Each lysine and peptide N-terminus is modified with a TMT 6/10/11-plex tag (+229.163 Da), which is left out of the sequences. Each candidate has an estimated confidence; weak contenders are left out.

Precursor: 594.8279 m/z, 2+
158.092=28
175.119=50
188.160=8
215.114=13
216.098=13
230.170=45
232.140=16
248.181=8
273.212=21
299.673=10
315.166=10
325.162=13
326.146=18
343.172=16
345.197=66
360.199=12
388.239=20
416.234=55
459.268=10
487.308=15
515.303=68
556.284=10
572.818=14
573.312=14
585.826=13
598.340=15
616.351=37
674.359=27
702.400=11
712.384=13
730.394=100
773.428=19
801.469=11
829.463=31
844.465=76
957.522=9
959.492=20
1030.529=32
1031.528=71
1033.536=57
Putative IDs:
* DAVTNVQGR 0.99
Bond coverage: 8 of 8
Assigned peaks: {"y1-NH3": 158.092, "y1": 175.119, "y2-NH3": 215.114, "TN internal": 216.098, "cleaved tag": 230.170, "y2": 232.140, "VTN internal": 315.166, "y3-NH3": 343.172, "b1": 345.197, "y3": 360.199, "a2": 388.239, "b2": 416.234, "y4": 459.268, "a3": 487.308, "b3": 515.303, "y5-NH3": 556.284, "y5": 573.312, "precursor-H2O(2+)": 585.826, "b4-H2O": 598.340, "b4": 616.351, "y6": 674.359, "a5": 702.400, "b5-H2O": 712.384, "b5": 730.394, "y7": 773.428, "a6": 801.469, "b6": 829.463, "y8": 844.465, "b7": 957.522}

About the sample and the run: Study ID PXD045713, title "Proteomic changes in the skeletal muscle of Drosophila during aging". Origin (species): Drosophila melanogaster. The sample: run type: fraction series; strain: w1118; material: thorax (skeletal muscle), male; mixed conditions: age 1 week and 8 weeks; fraction: 4. Proteins were digested with trypsin. The peptide ions were fragmented by HCD; the mass spectrometer was Orbitrap Fusion.